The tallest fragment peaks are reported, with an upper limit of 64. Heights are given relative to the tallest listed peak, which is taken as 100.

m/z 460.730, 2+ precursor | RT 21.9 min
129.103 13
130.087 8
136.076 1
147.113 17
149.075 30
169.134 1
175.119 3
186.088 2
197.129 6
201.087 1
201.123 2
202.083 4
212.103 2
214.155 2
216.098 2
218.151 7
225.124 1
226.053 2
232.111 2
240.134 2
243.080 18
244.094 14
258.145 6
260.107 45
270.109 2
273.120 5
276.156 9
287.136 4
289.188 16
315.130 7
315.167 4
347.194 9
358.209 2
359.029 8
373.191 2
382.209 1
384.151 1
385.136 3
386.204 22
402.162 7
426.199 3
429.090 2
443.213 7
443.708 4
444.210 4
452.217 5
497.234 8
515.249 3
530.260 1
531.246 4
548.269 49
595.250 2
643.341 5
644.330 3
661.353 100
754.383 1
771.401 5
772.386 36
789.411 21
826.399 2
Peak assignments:
147.11: y1 +K
276.16: y2 +E
347.19: y3 +A
548.27: y5 +SN
661.35: y6 +I
789.41: y7 +Q
260.11: b2 +MQ
373.19: b3 +I
129.10: y1-H2O
130.09: y1-NH3
258.15: y2-H2O
444.21: y4-NH3
530.26: y5-H2O
531.25: y5-NH3
643.34: y6-H2O
644.33: y6-NH3
771.40: y7-H2O
772.39: y7-NH3
386.20: y7-H2O 2+
243.08: b2-NH3
232.11: a2
452.22: precursor-NH3 2+
186.09: int NA
201.09: int AE
201.12: int IS
202.08: int SN
273.12: int SNA
315.13: int NAE
315.17: int ISN
402.16: int SNAE
Match: MQISNAEK [high]
Modified residues: none
Molecular formula: C37H65N11O14S
Explained intensity: 74%
Protein: Coiled-coil domain-containing protein 83 (CCDC83, Q8IWF9)
Residues: 118-125
Organism: Homo sapiens
Residues whose order the peaks leave open: S4-N5

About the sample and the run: Sample origin: Homo sapiens. Digest: trypsin. The peptide ions were fragmented by HCD.